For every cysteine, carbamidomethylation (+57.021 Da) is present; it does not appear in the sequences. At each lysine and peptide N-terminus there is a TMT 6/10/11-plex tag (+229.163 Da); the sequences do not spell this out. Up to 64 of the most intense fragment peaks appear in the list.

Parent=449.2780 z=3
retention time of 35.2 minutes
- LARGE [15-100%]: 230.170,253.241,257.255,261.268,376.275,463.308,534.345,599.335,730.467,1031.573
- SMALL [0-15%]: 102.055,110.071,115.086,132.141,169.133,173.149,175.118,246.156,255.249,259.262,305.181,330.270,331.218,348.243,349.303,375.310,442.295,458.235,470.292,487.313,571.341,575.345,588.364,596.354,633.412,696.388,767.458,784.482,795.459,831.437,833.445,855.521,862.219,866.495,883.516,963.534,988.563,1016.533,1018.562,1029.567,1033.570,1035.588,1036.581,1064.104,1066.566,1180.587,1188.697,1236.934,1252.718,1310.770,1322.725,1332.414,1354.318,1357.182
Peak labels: 599.335 (b3-NH3) | 534.345 (y3) | 230.170 (intact tag) | 463.308 (y2) | 730.467 (y5) | 376.275 (y1) | 470.292 (b2-NH3) | 633.412 (y4) | 795.459 (b5-NH3) | 102.055 (E immonium) | 883.516 (b6) | 487.313 (b2) | 866.495 (b6-NH3) | 331.218 (b1) | 855.521 (a6) | 696.388 (b4-NH3) | 588.364 (a3)
Sequences that fit:
* TREPVASK (firm)
Precursor error: -0.7 ppm
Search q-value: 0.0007
Protein match: Septin 7 (MGAL_10B012631, A0A8B6EAT0)
Taxon: Mytilus galloprovincialis
Stretches of unproven order: none

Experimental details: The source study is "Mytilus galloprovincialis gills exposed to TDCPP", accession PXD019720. The sample under study is from Mytilus galloprovincialis. Experimental condition: run type: fraction series; material: gills; mixed conditions: control, solvent control (acetone) and TDCPP 10 µg/L at 7 and 28 days; extract: high pH reversed-phase peptide fraction; fraction: fraction 4. Proteins were digested with trypsin. The spectra were recorded on LTQ Orbitrap Elite.